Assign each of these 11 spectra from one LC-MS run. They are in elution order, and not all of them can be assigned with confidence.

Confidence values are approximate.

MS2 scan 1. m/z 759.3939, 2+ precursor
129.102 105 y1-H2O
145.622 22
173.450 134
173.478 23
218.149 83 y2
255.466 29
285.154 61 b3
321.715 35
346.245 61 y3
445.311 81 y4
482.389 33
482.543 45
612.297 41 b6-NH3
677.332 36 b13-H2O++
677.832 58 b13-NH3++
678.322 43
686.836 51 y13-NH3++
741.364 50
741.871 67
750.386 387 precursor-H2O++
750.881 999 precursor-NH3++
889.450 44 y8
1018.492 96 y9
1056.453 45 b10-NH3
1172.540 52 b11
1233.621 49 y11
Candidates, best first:
1) QGVSKEEAEDVKAK (confidence 90%)
Chemical formula: C63H108N18O25
Calculated mass: 1516.7733 Da
Measured neutral mass: 1516.773 Da
Order not fixed by the main ion series: Q1-V3, S4-K5, E7-D10, A13-K14

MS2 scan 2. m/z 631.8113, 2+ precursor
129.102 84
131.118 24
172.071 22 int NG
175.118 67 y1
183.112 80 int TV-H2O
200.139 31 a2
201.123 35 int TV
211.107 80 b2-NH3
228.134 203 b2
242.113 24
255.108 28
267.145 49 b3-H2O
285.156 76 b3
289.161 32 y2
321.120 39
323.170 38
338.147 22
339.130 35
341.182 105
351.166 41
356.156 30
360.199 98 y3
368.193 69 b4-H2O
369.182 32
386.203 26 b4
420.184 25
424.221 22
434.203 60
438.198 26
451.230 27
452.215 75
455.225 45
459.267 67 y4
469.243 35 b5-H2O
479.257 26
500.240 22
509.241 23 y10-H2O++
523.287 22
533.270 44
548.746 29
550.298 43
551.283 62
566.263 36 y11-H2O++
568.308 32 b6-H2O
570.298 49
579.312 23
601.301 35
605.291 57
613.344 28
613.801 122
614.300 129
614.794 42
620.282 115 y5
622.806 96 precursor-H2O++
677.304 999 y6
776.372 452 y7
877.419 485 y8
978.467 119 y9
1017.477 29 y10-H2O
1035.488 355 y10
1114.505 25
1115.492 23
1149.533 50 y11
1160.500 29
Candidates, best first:
1) LNGTTVGC[+58.0055]VANR (confidence 90%)
Measured neutral mass: 1261.608 Da

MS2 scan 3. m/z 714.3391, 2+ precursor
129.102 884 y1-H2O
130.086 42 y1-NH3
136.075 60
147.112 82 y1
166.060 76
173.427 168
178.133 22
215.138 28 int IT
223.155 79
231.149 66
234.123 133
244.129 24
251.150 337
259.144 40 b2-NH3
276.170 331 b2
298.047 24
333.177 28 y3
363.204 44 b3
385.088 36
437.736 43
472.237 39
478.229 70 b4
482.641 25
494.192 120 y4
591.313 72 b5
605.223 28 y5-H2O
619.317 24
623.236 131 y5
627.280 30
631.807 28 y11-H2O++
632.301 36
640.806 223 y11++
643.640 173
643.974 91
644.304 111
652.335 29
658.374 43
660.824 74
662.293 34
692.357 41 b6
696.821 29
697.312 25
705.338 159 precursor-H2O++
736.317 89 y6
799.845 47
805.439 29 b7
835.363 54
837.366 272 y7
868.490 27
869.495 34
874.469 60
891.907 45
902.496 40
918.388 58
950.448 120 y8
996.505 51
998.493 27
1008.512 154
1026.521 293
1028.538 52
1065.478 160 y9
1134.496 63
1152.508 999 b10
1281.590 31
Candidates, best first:
1) FKSDITIEC[+58.0055]GEK (confidence 90%)
Measured neutral mass: 1426.664 Da

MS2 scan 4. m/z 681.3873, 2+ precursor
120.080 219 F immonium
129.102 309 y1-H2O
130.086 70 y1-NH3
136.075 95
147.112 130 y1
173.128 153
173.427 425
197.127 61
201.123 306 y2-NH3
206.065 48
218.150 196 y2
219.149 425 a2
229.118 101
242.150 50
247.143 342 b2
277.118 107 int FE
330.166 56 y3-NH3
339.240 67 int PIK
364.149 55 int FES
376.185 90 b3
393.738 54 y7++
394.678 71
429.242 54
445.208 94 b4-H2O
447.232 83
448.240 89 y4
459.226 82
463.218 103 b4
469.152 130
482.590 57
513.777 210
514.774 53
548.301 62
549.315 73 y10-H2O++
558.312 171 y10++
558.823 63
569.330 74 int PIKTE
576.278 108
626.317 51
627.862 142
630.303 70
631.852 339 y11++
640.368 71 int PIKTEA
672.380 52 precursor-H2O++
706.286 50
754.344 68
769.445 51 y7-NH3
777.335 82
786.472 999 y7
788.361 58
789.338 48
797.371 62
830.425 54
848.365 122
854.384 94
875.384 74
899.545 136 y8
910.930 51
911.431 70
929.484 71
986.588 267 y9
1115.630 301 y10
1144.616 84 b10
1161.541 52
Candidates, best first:
1) VFESLPIKTEAK (confidence 99%)
Chemical formula: C63H104N14O19
Calculated mass: 1360.7602 Da
Measured neutral mass: 1360.760 Da
Order not fixed by the main ion series: P6-K8, T9-E10

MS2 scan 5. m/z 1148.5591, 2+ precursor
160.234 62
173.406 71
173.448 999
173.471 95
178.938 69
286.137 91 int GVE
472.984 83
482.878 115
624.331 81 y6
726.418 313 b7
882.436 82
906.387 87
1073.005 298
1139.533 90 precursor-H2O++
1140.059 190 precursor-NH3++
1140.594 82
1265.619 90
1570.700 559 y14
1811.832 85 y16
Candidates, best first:
1) AKGVELQPAENDYQESSVFGK (confidence 60%)
Measured neutral mass: 2295.104 Da

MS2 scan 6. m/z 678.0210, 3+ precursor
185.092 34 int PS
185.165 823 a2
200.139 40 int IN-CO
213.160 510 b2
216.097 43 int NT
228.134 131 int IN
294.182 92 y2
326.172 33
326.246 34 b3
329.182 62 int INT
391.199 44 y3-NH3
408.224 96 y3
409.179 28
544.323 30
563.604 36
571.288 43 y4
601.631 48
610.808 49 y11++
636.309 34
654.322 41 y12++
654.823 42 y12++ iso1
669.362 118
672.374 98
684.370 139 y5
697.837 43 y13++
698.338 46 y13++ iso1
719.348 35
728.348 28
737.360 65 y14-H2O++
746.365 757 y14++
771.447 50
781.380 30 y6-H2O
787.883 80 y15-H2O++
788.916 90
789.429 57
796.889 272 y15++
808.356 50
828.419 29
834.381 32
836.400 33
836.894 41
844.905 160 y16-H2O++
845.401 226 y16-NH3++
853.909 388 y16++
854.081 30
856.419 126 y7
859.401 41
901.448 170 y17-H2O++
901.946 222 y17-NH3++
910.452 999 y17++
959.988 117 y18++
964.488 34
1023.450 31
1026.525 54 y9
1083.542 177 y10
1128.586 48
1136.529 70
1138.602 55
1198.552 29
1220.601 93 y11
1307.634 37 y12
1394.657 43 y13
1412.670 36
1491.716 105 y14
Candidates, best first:
1) IVINTPSSHGGIGDLYNFK (confidence 99%)
Chemical formula: C92H142N24O28
Calculated mass: 2031.0425 Da
Measured neutral mass: 2031.041 Da
Order not fixed by the main ion series: G11-I12, G13-D14, F18-K19

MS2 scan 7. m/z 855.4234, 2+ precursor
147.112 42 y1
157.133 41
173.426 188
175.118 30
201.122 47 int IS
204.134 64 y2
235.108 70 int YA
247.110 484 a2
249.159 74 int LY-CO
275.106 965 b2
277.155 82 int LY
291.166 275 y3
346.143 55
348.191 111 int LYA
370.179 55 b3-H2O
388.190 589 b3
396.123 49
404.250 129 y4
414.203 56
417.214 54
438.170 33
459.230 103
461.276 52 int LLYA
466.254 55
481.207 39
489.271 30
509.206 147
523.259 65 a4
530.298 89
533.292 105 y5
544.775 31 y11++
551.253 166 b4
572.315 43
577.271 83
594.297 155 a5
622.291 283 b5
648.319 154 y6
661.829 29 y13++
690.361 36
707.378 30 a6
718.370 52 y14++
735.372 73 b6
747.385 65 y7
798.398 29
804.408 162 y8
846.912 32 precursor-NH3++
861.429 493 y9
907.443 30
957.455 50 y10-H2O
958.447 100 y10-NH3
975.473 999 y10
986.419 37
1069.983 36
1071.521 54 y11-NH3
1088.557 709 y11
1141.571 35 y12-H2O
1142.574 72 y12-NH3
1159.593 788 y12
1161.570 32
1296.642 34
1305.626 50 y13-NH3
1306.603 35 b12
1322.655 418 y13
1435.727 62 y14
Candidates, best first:
1) C[+58.0055]LLYAINGGVDEISGK (confidence 90%)
Measured neutral mass: 1708.832 Da

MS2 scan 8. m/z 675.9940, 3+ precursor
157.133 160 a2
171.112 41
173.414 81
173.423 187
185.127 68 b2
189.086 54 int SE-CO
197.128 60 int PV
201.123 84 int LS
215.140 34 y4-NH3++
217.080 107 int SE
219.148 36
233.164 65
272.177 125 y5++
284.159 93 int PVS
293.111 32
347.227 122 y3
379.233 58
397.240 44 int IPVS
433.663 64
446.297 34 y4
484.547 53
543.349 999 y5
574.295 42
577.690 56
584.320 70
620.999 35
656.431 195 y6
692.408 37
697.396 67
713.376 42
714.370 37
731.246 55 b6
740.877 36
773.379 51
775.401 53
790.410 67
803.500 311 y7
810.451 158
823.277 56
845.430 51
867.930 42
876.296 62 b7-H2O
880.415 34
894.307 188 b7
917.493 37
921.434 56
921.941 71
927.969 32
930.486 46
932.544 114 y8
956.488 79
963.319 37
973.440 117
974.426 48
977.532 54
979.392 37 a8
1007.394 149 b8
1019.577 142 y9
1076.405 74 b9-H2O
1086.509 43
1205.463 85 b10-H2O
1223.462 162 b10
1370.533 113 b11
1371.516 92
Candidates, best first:
1) ALC[+58.0055]C[+58.0055]HSYLSEFIPVSIK (confidence 90%)
Measured neutral mass: 2024.960 Da

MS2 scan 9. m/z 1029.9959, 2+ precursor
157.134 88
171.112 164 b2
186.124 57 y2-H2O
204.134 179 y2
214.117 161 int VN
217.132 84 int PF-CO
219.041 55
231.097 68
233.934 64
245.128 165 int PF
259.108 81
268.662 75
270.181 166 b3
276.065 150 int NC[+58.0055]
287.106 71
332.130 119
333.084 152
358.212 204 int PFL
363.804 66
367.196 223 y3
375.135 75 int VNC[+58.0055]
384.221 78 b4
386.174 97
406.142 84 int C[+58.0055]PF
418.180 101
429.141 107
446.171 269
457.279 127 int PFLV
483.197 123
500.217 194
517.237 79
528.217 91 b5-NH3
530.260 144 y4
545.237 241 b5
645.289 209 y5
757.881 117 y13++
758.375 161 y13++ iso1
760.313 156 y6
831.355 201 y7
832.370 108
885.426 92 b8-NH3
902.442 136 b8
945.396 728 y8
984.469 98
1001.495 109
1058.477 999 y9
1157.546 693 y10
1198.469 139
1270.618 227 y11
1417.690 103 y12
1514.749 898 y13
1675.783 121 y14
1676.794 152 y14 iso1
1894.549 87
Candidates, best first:
1) GLVNC[+58.0055]PFLVINADDYYGK (confidence 90%)
Measured neutral mass: 2057.977 Da

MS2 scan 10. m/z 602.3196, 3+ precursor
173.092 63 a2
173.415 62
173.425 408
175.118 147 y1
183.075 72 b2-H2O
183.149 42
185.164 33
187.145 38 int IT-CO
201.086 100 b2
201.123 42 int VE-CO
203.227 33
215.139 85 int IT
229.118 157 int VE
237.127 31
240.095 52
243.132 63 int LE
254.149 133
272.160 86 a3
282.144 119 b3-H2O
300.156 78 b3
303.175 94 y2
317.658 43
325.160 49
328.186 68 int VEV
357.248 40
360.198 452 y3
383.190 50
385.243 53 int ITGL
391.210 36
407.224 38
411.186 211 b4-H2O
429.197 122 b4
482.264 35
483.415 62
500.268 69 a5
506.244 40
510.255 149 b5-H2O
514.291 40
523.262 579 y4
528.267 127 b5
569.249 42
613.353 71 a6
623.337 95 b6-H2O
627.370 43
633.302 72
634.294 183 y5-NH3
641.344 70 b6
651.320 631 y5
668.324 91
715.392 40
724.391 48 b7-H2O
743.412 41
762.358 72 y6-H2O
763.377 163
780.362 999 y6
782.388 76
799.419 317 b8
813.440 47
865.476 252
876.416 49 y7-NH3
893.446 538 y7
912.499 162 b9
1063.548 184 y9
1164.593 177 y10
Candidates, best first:
1) EAVEVITGLLEQYGQR (confidence 99%)
Chemical formula: C79H129N21O27
Calculated mass: 1803.9367 Da
Measured neutral mass: 1803.937 Da
Order not fixed by the main ion series: E1-A2

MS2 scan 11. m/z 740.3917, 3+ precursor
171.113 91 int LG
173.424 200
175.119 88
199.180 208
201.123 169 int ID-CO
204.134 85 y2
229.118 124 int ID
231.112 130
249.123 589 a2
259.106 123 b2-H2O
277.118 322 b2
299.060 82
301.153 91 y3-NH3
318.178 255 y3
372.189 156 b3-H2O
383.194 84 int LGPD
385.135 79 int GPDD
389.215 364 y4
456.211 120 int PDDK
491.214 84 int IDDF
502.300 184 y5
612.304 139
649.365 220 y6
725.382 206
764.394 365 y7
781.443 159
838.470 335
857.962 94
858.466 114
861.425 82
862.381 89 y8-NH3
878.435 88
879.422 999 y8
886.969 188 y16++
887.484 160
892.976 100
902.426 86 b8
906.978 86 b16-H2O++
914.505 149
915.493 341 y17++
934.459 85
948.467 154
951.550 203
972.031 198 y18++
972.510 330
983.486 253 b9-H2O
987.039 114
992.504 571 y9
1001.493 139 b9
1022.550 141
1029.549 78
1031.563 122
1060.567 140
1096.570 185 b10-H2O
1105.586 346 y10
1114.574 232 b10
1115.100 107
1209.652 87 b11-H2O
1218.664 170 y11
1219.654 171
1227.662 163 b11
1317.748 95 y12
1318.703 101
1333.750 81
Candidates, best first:
1) EFLGPDDKVLLIDDFLANGK (confidence 99%)
Chemical formula: C102H159N23O32
Calculated mass: 2218.1522 Da
Measured neutral mass: 2218.153 Da
Order not fixed by the main ion series: E1-F2, P5-K8, G19-K20

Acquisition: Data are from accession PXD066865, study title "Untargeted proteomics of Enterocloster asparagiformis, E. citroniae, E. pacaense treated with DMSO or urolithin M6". Experimental condition: material: cell lysate; treatment: vehicle (DMSO); time: 4 h. Proteins were digested with trypsin. Mass spectrometer used: Orbitrap Fusion.